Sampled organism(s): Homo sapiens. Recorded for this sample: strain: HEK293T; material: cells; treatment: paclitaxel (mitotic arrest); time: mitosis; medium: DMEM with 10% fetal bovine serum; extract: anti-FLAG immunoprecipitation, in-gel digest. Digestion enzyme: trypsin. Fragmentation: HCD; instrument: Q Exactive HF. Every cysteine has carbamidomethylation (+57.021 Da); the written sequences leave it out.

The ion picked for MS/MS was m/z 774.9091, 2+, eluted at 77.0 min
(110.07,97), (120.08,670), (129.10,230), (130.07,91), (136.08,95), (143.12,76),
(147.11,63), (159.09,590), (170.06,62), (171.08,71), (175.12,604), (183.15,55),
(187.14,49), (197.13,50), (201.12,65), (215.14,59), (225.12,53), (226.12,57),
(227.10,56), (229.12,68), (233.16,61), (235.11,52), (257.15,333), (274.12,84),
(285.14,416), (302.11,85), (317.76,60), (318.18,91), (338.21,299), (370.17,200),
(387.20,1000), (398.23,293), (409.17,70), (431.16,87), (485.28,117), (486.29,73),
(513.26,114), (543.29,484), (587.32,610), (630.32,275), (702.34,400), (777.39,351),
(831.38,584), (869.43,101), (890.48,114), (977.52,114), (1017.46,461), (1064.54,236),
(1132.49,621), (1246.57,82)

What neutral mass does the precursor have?
1547.804 Da, obtained as 2 × (m/z − 1.00728).

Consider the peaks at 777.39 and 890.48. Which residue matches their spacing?
That is a gap of 113.09, so it matches leucine or isoleucine (L/I) (residue mass 113.08).

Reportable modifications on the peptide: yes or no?
Yes. Mods: cyclisation to pyroglutamate on the N-terminus.

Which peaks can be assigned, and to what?
120.08  imm F
129.10  y(1)-H2O
147.11  y(1)
197.13  a(2)
225.12  b(2)
318.18  y(3)
338.21  b(3)
370.17  internal-SPQG
485.28  b(4)
543.29  y(5)
630.32  y(6)
777.39  y(7)
890.48  y(8)
977.52  y(9)
1064.54  y(10)

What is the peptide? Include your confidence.
1. [Gln->pyro-Glu]-QIIFSSLFSPQGNK [99%]

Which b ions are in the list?
b2, b3 and b4.

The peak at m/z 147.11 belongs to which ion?
Peak at m/z 147.11, assigned y(1): the last residue (K), charge 1+.